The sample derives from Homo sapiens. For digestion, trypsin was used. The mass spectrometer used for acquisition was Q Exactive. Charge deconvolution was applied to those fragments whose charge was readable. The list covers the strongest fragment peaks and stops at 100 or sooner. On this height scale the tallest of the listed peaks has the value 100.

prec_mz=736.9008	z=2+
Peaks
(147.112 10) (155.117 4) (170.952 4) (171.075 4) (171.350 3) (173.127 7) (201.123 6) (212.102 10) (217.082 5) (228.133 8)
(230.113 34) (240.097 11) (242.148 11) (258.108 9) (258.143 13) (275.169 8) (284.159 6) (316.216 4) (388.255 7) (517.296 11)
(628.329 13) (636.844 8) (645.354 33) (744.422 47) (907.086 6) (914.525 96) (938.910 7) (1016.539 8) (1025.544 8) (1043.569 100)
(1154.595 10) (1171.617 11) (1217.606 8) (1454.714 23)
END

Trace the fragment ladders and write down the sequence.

The precursor sits at m/z 736.9008 with charge 2+, so the neutral mass is 1471.787 Da.

Here is the y series, read from the C-terminus and starting from water plus a proton (19.018):
y1 147.112: +128.094 = K
y2 275.169: +128.057 = Q
y3 388.255: +113.086 = L/I
y4 517.296: +129.041 = E
y5 645.354: +128.058 = Q
y6 744.422: +99.068 = V
y8 914.525: +170.103 = possibly A + V, or G + L/I (order not shown)
y9 1043.569: +129.044 = E
y10 1171.617: +128.048 = Q
From the final y ion to the whole peptide (MH+): 301.18 = a stretch that the mass alone does not identify

Combined: <301.18>QE<170.103>VQELQK. These steps give only the mass of each gap. Each L may be isoleucine.

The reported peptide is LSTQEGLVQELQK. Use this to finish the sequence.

The gap of 301.18 is LST, calculated 301.164.
The gap of 170.103 is GL, calculated 170.106.
Peptide mass: 1471.788 Da (calculated).

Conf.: 99%
Ion assignments:
147.11 → y1
173.13 → a2
201.12 → b2
212.10 → int TQ-H2O
228.13 → int VQ
230.11 → int TQ
240.10 → int QE-H2O
242.15 → int LQ
258.11 → int QE
258.14 → y2-NH3
275.17 → y2
284.16 → b3-H2O
388.26 → y3
517.30 → y4
628.33 → y5-NH3
636.84 → y11 2+
645.35 → y5
744.42 → y6
914.53 → y8
1025.54 → y9-H2O
1043.57 → y9
1154.60 → y10-NH3
1171.62 → y10